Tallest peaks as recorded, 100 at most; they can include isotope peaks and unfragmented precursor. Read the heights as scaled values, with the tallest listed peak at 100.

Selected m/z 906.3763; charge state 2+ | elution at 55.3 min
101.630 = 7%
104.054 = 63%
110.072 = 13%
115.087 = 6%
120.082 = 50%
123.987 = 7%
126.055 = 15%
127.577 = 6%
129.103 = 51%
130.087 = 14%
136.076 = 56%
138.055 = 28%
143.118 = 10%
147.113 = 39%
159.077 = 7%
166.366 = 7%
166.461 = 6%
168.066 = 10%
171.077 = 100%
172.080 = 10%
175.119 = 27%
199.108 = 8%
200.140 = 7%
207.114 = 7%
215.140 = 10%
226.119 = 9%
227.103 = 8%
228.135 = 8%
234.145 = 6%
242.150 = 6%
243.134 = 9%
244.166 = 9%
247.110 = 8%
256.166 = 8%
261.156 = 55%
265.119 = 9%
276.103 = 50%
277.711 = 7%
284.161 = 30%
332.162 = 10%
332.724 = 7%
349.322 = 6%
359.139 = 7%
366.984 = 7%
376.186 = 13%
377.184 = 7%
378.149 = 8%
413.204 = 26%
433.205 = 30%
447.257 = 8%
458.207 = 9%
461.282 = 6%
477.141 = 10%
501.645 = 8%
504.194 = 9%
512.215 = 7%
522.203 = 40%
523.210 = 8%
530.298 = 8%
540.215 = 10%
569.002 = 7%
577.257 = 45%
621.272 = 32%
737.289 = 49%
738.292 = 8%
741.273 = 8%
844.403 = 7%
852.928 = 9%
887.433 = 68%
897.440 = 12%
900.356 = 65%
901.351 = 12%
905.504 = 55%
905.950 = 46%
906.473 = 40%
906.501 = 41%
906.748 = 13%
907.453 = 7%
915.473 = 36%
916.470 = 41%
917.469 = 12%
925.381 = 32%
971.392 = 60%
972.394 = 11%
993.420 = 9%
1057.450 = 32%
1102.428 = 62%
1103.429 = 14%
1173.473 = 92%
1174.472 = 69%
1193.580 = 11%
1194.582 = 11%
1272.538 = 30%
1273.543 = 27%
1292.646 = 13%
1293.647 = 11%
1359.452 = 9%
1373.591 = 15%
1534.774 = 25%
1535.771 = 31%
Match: SGMYTVAMAYC(cam)GSGN(deam)NK (prob. 90%); else SGMYTVAMAYC(cam)GSGNN(deam)K (prob. 5%)
The site of the modification is ambiguous.
Mods: carbamidomethylation on C11 and deamidation on N15
Share of listed intensity explained: 49%
Bonds covered: 13 of 16
From protein: 26S proteasome non-ATPase regulatory subunit 1 (PSMD1, Q99460)
Protein positions: 581-597
Species: Homo sapiens
Measured neutral mass: 1810.738 Da
Order not fixed by the main ion series: S1-M3, G12-S13
Annotated peaks (best match):
104.054 immonium M
129.103 y1-H2O
130.087 y1-NH3
136.076 immonium Y
147.113 y1
247.110 internal-YT-H2O
261.156 y2
265.119 internal-YT
276.103 b3
376.186 y3
433.205 y4
512.215 a5
522.203 b5-H2O
523.210 b5-H2O 13C
540.215 b5
577.257 y6
621.272 b6-H2O
737.289 y7
738.292 y7 13C
900.356 y8
901.351 y8 13C
971.392 y9
972.394 y9 13C
1057.450 b10-H2O
1102.428 y10
1103.429 y10 13C
1173.473 y11
1174.472 y11 13C
1272.538 y12
1273.543 y12 13C
1373.591 y13

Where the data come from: Species: Homo sapiens. Sample details: material: kidney tissue; method: LC-MS/MS, Q Exactive HF. Proteolysis was carried out with trypsin. Note that fragmentation was by HCD.